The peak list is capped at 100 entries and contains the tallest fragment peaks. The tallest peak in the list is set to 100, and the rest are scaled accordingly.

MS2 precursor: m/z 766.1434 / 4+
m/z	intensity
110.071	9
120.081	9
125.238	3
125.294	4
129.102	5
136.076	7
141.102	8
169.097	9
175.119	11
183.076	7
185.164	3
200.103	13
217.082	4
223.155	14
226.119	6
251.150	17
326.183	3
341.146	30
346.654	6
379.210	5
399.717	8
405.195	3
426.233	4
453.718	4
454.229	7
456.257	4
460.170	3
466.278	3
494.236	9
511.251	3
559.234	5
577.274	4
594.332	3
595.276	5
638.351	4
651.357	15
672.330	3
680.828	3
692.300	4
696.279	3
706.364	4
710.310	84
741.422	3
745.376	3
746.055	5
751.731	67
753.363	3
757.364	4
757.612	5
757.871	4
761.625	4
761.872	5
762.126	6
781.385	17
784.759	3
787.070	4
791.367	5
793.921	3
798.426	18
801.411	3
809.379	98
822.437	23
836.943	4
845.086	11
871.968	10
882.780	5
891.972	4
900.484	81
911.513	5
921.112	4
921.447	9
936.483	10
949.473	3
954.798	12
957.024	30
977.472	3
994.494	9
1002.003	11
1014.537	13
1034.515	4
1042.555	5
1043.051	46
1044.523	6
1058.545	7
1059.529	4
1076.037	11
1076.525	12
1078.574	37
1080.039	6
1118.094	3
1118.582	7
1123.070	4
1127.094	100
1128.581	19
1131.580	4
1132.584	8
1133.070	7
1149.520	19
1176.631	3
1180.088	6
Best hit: HIGADTDVPAGDIGVGGREIGYLFGQYKR
How sure: secure
Not ruled out: nothing close
Chemical formula: C136H209N39O42 | Error: +0.9 ppm | Intensity explained: 79% | Bond coverage: 21 of 28 | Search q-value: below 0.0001 | Source protein: Glutamate dehydrogenase (Amuc_2051, B2UP90) | Protein positions: 156-184 | Taxon: Akkermansia muciniphila | Stretches of unproven order: H1-I2, G3-A4, G17-G21, Y27-K28
Identified fragments: 175.119 (y1); 466.278 (y3); 594.332 (y4); 651.357 (y5); 326.183 (y5^2+); 798.426 (y6); 399.717 (y6^2+); 911.513 (y7); 456.257 (y7^2+); 793.921 (y13^2+); 822.437 (y14^2+); 871.968 (y15^2+); 900.484 (y16^2+); 957.024 (y17^2+); 638.351 (y17^3+); 1014.537 (y18^2+); 1043.051 (y19^2+); 1078.574 (y20^2+); 1127.094 (y21^2+); 751.731 (y21^3+); 1176.631 (y22^2+); 784.759 (y22^3+); 251.150 (b2); 379.210 (b4); 494.236 (b5); 595.276 (b6); 710.310 (b7); 809.379 (b8); 405.195 (b8^2+); 453.718 (b9^2+); 977.472 (b10); 1149.520 (b12); 994.494 (b21^2+); 1076.037 (b22^2+); 1132.584 (b23^2+); 891.972 (y16-NH3^2+); 1118.094 (y21-H2O^2+); 1118.582 (y21-NH3^2+); 577.274 (b6-H2O); 692.300 (b7-H2O); 346.654 (b7-H2O^2+); 791.367 (b8-H2O); 757.871 (b17-H2O^2+); 223.155 (a2); 781.385 (a8); 949.473 (a10); 141.102 (int(PA-CO)); 169.097 (int(PA)); 217.082 (int(DT)); 226.119 (int(PAG)); 341.146 (int(PAGD)); 454.229 (int(PAGDI)); 511.251 (int(PAGDIG)); 110.071 (imm H); 120.081 (imm F); 136.076 (imm Y)

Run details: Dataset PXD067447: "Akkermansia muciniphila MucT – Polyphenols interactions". Sample: Akkermansia muciniphila ATCC BAA-835. Sample details: strain: MucT (ATCC BAA-835); material: cells; medium: basal medium; treatment: vehicle control; time: 12 h. The proteins were cleaved with trypsin. Instrument and fragmentation method: Orbitrap Exploris 480, HCD.